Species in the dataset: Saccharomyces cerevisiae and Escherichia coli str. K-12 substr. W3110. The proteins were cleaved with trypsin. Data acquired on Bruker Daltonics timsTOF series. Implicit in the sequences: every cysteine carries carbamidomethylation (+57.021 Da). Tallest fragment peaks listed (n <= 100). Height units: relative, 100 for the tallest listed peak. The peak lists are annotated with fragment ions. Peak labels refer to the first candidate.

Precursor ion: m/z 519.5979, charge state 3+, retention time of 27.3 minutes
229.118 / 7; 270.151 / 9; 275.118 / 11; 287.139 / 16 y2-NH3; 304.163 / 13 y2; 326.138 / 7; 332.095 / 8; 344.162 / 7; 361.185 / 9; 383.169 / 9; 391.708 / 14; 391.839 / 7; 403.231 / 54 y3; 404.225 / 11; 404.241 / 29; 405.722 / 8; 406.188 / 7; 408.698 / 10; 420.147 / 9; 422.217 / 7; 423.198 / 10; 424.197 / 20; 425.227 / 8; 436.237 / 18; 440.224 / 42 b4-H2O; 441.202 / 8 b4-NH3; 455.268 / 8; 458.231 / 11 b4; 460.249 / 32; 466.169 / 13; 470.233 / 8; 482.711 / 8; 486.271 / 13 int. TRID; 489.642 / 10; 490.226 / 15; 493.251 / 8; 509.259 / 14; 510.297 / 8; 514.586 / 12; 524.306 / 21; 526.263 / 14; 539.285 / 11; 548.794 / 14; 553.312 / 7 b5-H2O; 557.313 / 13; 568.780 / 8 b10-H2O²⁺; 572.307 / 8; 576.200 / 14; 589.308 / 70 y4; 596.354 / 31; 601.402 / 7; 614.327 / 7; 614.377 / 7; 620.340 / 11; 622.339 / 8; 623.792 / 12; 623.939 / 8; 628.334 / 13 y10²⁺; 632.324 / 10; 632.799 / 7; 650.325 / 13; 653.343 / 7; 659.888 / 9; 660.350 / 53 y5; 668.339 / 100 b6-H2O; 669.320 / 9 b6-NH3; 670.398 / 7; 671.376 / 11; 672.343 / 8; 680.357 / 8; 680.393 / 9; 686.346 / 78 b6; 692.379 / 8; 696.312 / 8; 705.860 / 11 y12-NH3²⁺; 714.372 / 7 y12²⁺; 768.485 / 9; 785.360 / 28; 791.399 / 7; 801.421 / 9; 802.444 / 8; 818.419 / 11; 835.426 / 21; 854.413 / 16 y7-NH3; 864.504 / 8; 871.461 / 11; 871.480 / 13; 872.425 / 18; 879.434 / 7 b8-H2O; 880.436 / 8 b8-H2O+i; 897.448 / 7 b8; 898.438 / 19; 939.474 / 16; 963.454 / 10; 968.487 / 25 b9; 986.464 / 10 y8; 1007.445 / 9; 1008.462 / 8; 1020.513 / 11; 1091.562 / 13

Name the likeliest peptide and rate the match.
#1 EATRIDPNAWVER	99%

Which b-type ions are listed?
b4, b6, b8 and b9.